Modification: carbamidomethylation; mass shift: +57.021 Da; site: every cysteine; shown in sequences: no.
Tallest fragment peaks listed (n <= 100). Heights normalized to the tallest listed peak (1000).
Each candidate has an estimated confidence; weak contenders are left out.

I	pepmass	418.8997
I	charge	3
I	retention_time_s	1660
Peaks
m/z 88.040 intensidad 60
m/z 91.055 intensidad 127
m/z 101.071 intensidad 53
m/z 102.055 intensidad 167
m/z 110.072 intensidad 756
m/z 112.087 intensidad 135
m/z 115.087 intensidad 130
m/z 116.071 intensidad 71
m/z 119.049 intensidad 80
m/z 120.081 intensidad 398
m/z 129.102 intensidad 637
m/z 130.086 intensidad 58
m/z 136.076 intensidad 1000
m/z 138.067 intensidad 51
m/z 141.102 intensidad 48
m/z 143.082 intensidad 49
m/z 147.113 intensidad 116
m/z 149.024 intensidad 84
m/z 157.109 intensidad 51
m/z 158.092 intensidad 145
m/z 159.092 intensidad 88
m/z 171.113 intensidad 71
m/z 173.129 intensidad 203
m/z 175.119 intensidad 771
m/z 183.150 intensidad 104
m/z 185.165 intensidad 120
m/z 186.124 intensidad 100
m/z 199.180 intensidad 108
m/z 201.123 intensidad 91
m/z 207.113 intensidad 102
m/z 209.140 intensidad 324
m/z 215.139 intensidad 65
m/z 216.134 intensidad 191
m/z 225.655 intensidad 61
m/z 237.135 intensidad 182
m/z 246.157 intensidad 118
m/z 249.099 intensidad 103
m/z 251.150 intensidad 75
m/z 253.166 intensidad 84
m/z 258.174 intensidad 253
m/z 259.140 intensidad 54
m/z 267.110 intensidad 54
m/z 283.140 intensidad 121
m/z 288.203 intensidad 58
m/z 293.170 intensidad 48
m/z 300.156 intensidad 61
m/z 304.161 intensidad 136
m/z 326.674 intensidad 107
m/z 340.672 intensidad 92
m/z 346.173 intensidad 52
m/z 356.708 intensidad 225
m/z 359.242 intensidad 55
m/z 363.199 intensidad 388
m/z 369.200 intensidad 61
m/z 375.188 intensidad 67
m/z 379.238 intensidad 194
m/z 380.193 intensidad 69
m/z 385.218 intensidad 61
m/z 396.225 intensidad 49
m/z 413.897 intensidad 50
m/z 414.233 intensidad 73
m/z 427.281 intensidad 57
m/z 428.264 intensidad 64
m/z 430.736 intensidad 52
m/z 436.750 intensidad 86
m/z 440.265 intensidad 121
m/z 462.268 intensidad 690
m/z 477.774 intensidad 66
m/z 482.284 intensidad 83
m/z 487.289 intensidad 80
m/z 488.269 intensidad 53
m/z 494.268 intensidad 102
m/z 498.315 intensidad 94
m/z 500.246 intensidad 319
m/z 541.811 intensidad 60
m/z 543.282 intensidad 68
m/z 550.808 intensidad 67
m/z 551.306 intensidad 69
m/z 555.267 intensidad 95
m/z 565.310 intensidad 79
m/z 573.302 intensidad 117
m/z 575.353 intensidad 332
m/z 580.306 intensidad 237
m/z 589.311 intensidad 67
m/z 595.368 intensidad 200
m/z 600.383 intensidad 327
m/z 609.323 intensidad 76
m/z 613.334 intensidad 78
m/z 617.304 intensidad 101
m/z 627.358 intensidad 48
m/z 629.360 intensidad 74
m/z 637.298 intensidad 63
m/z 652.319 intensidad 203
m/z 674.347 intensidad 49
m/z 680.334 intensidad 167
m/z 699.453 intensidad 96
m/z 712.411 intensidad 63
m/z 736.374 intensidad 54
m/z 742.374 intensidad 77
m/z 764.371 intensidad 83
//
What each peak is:
175.12	y1
110.07	imm. H
462.27	y4
363.20	y3
575.35	y5
356.71	y6 2+
102.06	imm. E
680.33	b6
158.09	y1-NH3
112.09	imm. R-NH3
283.14	b3-H2O
340.67	b6 2+
414.23	b4
380.19	LEH internal
543.28	b5
477.77	y8 2+
712.41	y6
88.04	a1
259.14	y2-NH3
346.17	y3-NH3
157.11	y1-H2O
396.23	b4-H2O
Proposed peptides:
- DGKLEHLVSTR 99%
PTMs: none
Chemical formula: C53H91N17O18
Precursor error: +3.6 ppm
Explained intensity: 32%
Neutral mass: 1253.677 Da
Order taken from the database: D1-K3, S9-T10
Looks chimeric with: YFEARPYPPGEHGR [z=4] - y3 369.20, y5 555.27, y6 652.32, b6 764.37

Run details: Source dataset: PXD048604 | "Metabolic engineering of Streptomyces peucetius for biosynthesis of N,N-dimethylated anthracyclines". Species: Streptomyces peucetius subsp. caesius. The digestion used trypsin. Instrument: Q Exactive HF (fragmentation by HCD).